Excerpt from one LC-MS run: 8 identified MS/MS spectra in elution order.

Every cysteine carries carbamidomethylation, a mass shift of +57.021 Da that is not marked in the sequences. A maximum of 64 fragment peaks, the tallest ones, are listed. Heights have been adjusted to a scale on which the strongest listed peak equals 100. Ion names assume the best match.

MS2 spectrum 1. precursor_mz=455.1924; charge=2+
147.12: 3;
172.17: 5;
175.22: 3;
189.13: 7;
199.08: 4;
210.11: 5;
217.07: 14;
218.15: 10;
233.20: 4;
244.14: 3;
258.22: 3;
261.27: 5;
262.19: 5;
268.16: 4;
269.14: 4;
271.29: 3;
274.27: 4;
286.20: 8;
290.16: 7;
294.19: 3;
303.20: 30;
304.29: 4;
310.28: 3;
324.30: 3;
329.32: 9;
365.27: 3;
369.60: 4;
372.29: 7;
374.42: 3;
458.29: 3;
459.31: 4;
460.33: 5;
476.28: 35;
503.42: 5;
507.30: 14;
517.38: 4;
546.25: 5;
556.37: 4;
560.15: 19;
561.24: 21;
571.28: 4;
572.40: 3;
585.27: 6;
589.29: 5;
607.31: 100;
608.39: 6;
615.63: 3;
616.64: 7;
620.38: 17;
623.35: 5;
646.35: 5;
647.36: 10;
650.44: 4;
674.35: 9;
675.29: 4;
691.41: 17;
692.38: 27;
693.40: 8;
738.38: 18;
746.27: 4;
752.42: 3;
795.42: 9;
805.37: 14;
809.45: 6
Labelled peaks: 147.12 [y1 +K], 218.15 [y2 +A], 476.28 [y4 +EE], 607.31 [y5 +M], 738.38 [y6 +M], 795.42 [y7 +G], 172.17 [b2 +NG], 303.20 [b3 +M], 692.38 [b6 +MEE], 329.32 [y3-H2O], 458.29 [y4-H2O], 589.29 [y5-H2O], 286.20 [b3-NH3], 546.25 [b5-NH3], 674.35 [b6-H2O], 746.27 [b7-NH3], 608.39 [y5 iso1], 693.40 [b6 iso1]
Likeliest peptide: NGMMEEAK, 0.99
Modified residues: none
Backbone bonds with an ion: 6 of 7
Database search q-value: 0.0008
Measured neutral mass: 908.370 Da

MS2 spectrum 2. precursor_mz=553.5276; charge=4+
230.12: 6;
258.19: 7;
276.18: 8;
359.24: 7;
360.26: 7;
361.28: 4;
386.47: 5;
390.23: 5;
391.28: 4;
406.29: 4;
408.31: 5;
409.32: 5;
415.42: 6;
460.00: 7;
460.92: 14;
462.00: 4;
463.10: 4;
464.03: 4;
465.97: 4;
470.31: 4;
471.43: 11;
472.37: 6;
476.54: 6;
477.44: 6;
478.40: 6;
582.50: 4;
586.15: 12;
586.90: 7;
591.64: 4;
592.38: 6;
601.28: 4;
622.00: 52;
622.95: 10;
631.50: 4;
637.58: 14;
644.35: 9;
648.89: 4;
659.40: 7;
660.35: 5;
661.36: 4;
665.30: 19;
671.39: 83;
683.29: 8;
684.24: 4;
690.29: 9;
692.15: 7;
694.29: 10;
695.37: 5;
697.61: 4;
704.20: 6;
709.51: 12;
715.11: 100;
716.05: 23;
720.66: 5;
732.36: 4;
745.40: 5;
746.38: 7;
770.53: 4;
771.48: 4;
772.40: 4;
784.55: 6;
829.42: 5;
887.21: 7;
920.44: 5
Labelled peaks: 644.35 [y6], 829.42 [y9 +GGA], 637.58 [y18 3+], 671.39 [y19 3+ +T], 471.43 [y14-H2O 3+ or y10 2+], 715.11 [y7 or y14 2+]
Likeliest peptide: TVTHEDVTKEELGGATTHSAK, 0.90; else TVTHEEVTKEDLGGATTHSAK, 0.05
Modified residues: none
Backbone bonds with an ion: 4 of 20
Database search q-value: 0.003
Measured neutral mass: 2210.081 Da

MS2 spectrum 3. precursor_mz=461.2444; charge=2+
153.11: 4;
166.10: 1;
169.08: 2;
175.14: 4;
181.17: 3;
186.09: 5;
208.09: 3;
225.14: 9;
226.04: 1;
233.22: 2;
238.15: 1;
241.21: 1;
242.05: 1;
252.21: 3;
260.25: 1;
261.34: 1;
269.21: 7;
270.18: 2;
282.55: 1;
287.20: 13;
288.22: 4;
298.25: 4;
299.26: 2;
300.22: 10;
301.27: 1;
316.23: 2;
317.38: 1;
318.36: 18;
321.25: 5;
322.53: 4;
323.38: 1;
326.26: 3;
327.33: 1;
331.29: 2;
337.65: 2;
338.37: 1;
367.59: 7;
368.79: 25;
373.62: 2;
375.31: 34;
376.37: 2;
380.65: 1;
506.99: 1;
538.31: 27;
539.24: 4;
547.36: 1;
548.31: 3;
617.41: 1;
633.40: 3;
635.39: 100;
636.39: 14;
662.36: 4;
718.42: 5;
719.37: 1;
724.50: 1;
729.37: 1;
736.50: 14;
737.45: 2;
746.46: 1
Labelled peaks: 175.14 [y1 +R], 288.22 [y2 +L], 375.31 [y3 +S], 538.31 [y4 +Y], 635.39 [y5 +P], 318.36 [y5 2+], 736.50 [y6 +T], 368.79 [y6 2+], 186.09 [b2 +AN], 287.20 [b3 +T], 718.42 [y6-H2O], 169.08 [b2-NH3], 269.21 [b3-H2O], 376.37 [y3 iso1], 539.24 [y4 iso1], 636.39 [y5 iso1], 737.45 [y6 iso1]
Likeliest peptide: ANTPYSLR, 0.99
Modified residues: none
Backbone bonds with an ion: 6 of 7
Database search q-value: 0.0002
Measured neutral mass: 920.474 Da

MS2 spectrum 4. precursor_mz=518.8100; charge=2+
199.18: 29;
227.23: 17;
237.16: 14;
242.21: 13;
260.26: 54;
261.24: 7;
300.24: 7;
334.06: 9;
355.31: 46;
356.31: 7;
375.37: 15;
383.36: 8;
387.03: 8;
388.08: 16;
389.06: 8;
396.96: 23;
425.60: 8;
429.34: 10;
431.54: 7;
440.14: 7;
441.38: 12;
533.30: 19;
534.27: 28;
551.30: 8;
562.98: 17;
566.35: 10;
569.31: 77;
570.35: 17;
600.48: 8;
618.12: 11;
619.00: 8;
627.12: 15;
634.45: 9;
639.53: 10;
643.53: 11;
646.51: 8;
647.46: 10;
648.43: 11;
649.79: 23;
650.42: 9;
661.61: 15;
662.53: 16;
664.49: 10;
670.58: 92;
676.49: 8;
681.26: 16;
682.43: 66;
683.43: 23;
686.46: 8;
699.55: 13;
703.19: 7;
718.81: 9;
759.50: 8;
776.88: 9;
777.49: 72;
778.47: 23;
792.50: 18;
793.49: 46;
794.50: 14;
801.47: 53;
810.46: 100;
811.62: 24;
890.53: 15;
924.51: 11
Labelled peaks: 260.26 [y2 +LK], 375.37 [y3 +D], 569.31 [y5 +GH], 682.43 [y6 +L], 810.46 [y7 +Q], 227.23 [b2 +LI], 355.31 [b3 +Q], 662.53 [b6 +LGH], 777.49 [b7 +D], 890.53 [b8 +L], 242.21 [y2-H2O], 551.30 [y5-H2O], 792.50 [y7-H2O], 793.49 [y7-NH3], 759.50 [b7-H2O], 199.18 [a2], 634.45 [a6], 356.31 [b3 iso1], 570.35 [y5 iso1], 683.43 [y6 iso1], 778.47 [b7 iso1], 794.50 [y7-NH3 iso1], 811.62 [y7 iso1]
Likeliest peptide: LIQLGHDLK, 0.99
Modified residues: none
Backbone bonds with an ion: 6 of 8
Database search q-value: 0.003
Measured neutral mass: 1035.605 Da

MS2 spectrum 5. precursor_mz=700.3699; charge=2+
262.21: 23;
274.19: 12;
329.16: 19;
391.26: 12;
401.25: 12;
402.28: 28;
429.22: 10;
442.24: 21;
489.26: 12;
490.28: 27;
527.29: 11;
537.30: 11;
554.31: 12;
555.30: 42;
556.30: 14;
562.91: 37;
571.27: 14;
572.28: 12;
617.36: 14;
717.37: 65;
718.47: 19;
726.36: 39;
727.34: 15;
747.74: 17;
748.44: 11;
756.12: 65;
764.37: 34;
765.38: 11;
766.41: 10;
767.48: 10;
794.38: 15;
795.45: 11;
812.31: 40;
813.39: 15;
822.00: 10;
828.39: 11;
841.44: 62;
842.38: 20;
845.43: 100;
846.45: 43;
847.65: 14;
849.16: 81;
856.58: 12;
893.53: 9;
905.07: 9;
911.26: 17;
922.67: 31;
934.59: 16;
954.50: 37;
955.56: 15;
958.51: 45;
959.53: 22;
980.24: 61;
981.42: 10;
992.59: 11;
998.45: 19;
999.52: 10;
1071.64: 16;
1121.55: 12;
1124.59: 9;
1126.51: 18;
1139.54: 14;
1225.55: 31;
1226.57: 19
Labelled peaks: 274.19 [y2 +VR], 402.28 [y3 +Q], 717.37 [y5 +EW], 845.43 [y6 +Q], 958.51 [y7 +L], 1071.64 [y8 +L], 329.16 [b3 +AEQ], 442.24 [b4 +L], 555.30 [b5 +L], 812.31 [b7 +QE], 998.45 [b8 +W], 1126.51 [b9 +Q], 1225.55 [b10 +V], 571.27 [y4-NH3], 828.39 [y6-NH3], 537.30 [b5-H2O], 794.38 [b7-H2O], 527.29 [a5 or y8-H2O 2+], 556.30 [b5 iso1], 718.47 [y5 iso1], 813.39 [b7 iso1], 846.45 [y6 iso1], 959.53 [y7 iso1], 999.52 [b8 iso1], 1226.57 [b10 iso1]
Likeliest peptide: AEQLLQEWQVR, 0.99
Modified residues: none
Backbone bonds with an ion: 8 of 10
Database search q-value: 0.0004
Measured neutral mass: 1398.725 Da

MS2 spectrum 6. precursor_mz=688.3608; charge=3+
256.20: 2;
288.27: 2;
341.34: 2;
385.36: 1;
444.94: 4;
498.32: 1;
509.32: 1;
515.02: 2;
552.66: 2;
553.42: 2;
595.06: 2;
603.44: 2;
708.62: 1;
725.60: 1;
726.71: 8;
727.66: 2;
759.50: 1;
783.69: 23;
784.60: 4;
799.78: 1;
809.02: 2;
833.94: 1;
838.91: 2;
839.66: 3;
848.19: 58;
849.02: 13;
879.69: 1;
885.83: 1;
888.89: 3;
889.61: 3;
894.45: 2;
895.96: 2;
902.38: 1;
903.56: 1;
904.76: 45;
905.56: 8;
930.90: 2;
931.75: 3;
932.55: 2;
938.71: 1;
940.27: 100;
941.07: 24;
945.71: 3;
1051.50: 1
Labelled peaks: 444.94 [y6 2+], 552.66 [y8 2+ +SE], 726.71 [y11 2+ +LSF], 783.69 [y12 2+ +N], 848.19 [y13 2+ +E], 904.76 [y14 2+ +L], 603.44 [y14 3+], 940.27 [y15 2+ +A], 256.20 [b3 +ALA], 888.89 [b15 2+]
Likeliest peptide: ALALENLSFSEWREELR, 0.99
Modified residues: none
Backbone bonds with an ion: 8 of 16
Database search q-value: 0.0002
Measured neutral mass: 2062.061 Da

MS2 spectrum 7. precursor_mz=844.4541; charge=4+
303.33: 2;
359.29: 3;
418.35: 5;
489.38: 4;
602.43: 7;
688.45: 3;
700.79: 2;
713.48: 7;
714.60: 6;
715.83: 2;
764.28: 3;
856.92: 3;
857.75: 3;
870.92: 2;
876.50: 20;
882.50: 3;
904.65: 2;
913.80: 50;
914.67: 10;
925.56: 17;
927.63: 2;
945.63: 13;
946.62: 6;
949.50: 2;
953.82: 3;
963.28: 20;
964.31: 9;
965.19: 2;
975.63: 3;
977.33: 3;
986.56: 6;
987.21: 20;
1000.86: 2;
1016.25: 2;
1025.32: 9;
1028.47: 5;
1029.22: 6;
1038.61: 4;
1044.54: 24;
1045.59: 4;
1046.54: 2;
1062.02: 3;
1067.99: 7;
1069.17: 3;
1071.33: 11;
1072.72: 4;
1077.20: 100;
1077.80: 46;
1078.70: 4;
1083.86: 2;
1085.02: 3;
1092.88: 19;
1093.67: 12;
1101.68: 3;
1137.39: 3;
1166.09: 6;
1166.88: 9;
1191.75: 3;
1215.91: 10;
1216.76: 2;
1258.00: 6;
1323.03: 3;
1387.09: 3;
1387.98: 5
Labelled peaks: 303.33 [y3 +GVK], 418.35 [y4 +D], 489.38 [y5 +A], 602.43 [y6 +I], 945.63 [y9 +TLE], 1044.54 [y10 +V], 1191.75 [y11 +F], 1101.68 [b11], 856.92 [b17 2+], 913.80 [b18 2+ +I], 1092.88 [b21 2+ +TEQ], 1166.09 [b22 2+ +F], 1215.91 [b23 2+ +V], 1323.03 [b25 2+ +TL], 963.28 [b27 3+ +EI], 1025.32 [b29 3+ +AD], 1077.20 [b31 3+ +GV], 713.48 [y7-H2O], 927.63 [y9-H2O], 1071.33 [b31-H2O 3+ or b31-NH3 3+], 946.62 [y9 iso1], 1045.59 [y10 iso1]
Likeliest peptide: RGDEVVTSSGILGRVEGITEQFVTLEIADGVK, 0.99
Modified residues: none
Backbone bonds with an ion: 12 of 31
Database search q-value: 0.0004
Measured neutral mass: 3373.787 Da

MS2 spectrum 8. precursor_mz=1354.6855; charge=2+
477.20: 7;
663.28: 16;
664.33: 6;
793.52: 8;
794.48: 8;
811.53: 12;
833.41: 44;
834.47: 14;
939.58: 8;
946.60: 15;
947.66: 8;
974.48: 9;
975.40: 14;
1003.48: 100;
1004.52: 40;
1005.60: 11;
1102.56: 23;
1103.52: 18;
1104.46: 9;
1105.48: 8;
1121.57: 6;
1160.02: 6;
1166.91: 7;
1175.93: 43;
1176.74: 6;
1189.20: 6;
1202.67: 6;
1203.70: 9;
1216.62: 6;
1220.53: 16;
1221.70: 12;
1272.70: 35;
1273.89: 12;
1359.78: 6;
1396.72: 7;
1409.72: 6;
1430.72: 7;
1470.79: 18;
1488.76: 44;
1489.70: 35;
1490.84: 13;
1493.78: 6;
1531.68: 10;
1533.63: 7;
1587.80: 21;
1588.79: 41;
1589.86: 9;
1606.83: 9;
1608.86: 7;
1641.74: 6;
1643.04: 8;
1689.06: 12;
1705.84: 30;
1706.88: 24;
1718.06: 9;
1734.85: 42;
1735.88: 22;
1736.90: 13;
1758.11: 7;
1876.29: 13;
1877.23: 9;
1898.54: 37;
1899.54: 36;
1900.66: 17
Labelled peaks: 477.20 [y5], 663.28 [y6 +W], 833.41 [y8 +GL], 946.60 [y9 +L], 1003.48 [y10 +G], 1102.56 [y11 +V], 1272.70 [y13 +GL], 1359.78 [y14 +S], 1488.76 [y15 +E], 1587.80 [y16 +V], 1734.85 [y17 +F], 1175.93 [y22 2+], 811.53 [b8], 974.48 [b9 +Y], 1121.57 [b10 +F], 1220.53 [b11 +V], 1493.78 [b14 +ESG], 1606.83 [b15 +L], 1705.84 [b16 +V], 1470.79 [y15-H2O], 1202.67 [b11-H2O], 1588.79 [b15-H2O], 664.33 [y6 iso1], 834.47 [y8 iso1], 947.66 [y9 iso1], 1004.52 [y10 iso1], 1221.70 [b11 iso1], 1273.89 [y13 iso1], 1489.70 [y15 iso1], 1589.86 [b15-H2O iso1], 1706.88 [b16 iso1], 1735.88 [y17 iso1]
Likeliest peptide: AGETPQNIYFVESGLVGLGLWGESGK, 0.99
Modified residues: none
Backbone bonds with an ion: 14 of 25
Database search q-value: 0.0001
Measured neutral mass: 2707.356 Da

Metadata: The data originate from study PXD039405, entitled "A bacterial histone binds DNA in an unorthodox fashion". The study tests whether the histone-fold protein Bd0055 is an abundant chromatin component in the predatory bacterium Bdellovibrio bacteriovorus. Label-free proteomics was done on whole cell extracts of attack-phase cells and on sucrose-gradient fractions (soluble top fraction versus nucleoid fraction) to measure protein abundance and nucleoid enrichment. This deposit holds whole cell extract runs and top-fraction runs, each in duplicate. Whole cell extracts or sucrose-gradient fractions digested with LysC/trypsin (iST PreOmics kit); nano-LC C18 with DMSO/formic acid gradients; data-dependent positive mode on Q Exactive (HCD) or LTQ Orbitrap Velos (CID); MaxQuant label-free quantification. The sample: organism: Bdellovibrio bacteriovorus; material: cells; extract: sucrose gradient top fraction (soluble cytosolic proteins); method: LTQ Orbitrap Velos, CID, 120 min stepped gradient. The peptides result from digestion with trypsin. Note that fragmentation was by CID. MS2 resolution: low (0.5 m/z tolerance).